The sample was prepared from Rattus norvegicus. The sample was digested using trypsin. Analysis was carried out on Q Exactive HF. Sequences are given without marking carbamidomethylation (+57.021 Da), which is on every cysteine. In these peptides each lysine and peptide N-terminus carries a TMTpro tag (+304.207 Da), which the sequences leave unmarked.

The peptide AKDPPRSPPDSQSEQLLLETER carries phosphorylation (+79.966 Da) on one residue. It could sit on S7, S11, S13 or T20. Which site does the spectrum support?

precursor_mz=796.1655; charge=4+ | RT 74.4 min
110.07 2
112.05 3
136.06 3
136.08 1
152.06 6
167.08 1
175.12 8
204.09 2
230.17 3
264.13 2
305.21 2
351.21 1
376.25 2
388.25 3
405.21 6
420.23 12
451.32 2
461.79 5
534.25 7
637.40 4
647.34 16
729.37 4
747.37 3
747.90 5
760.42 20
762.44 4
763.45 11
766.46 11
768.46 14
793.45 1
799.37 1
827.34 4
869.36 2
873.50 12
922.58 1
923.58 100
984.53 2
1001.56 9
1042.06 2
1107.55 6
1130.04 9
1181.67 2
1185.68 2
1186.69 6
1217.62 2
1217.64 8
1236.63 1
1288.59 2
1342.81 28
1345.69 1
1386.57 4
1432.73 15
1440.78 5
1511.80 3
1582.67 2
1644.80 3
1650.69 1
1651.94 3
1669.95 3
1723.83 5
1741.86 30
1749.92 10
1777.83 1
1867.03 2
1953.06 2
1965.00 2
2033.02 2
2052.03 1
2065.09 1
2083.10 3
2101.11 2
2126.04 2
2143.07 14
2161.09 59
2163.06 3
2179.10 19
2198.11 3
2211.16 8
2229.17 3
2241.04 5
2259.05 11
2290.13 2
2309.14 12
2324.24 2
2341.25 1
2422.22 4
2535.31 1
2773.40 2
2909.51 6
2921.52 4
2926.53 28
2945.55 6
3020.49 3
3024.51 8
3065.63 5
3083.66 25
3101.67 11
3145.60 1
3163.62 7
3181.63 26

So it is S7: AKDPPRS(ph)PPDSQSEQLLLETER. Judged by y12 at 1432.73, y15 at 1741.86 and b10 at 1749.92, the fit is to S7 and not to S11. The ions y12 at 1432.73, y15 at 1741.86 and b10 at 1749.92 fit S7 and not S13. A fit to y5 at 647.34, y6 at 760.42 and y15 at 1741.86 is obtained with S7 and not with T20.

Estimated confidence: 0.99
Fragment ions:
923.58 b3
2161.09 y19-98
1741.86 y15
1342.81 b7-98
3181.63 p
760.42 y6
647.34 y5
1432.73 y12
873.50 y7
2309.14 b15
2259.05 y19
1749.92 b10
1130.04 y19^2+
1001.56 y8
2211.16 b15-98
175.12 y1
1217.64 y10
534.25 y4
405.21 y3
2241.04 y19-18
1723.83 y15-18
1440.78 b7
2422.22 b16
637.40 b6^2+
2083.10 b14-98
2163.06 b14-18
1644.80 y14
1651.94 b10-98
2324.24 b16-98
1867.03 b12-98
984.53 y8-17
376.25 b1
1965.00 b12
1042.06 b14-98^2+
305.21 cleaved tag
1345.69 y11
351.21 PPR internal
2052.03 b13
2535.31 b17